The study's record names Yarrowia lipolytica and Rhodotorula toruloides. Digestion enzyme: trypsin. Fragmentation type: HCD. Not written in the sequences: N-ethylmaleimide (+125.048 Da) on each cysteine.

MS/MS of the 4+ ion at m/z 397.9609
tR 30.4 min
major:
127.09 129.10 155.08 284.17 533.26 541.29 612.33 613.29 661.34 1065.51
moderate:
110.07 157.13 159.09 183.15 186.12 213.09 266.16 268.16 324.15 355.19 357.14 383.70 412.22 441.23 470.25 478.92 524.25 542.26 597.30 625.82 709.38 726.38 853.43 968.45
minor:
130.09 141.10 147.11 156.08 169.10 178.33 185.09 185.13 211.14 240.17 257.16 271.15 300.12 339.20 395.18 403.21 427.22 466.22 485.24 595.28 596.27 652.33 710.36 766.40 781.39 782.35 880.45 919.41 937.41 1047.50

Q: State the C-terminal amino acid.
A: K = lysine.

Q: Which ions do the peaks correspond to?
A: 147.11 y(1); 284.17 y(2); 470.25 y(3); 541.29 y(4); 271.15 y(4)²⁺; 612.33 y(5); 709.38 y(6); 355.19 y(6)²⁺; 766.40 y(7); 383.70 y(7)²⁺; 853.43 y(8); 427.22 y(8)²⁺; 968.45 y(9); 1065.51 y(10); 533.26 y(10)²⁺; 597.30 y(11)²⁺; 625.82 y(12)²⁺; 661.34 y(13)²⁺; 441.23 y(13)³⁺; 478.92 y(14)³⁺; 155.08 b(2); 268.16 b(3); 339.20 b(4); 412.22 b(9)²⁺; 880.45 b(10); 129.10 y(1)-H2O; 130.09 y(1)-NH3; 266.16 y(2)-H2O; 1047.50 y(10)-H2O; 652.33 y(13)-H2O²⁺; 403.21 b(9)-H2O²⁺; 127.09 a(2); 240.17 a(3); 141.10 internal PA-CO; 157.13 internal LA-CO; 169.10 internal PA; 183.15 internal PL-CO; 185.09 internal PD-CO; 185.13 internal LA; 186.12 internal GK; 211.14 internal PL; 213.09 internal PD; 257.16 internal AGK; 300.12 internal PDS; 324.15 internal WH; 357.14 internal PDSG; 395.18 internal AWH; 466.22 internal AAWH; 110.07 Imm-H; 159.09 Imm-W

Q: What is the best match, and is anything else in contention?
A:
* GPLAGKPDSGPAAWHK - very strong

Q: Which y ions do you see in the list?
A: y1, y2, y3, y4, y5, y6, y7, y8, y9, y10, y11, y12, y13 and y14.

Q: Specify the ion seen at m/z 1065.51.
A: You are looking at y(10) at m/z 1065.51, which corresponds to the last 10 residues (PDSGPAAWHK), charge 1+.

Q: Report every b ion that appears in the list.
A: b2, b3, b4, b9 and b10.

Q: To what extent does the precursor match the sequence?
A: That is an error of -0.8 ppm, since the calculated m/z is 397.9612.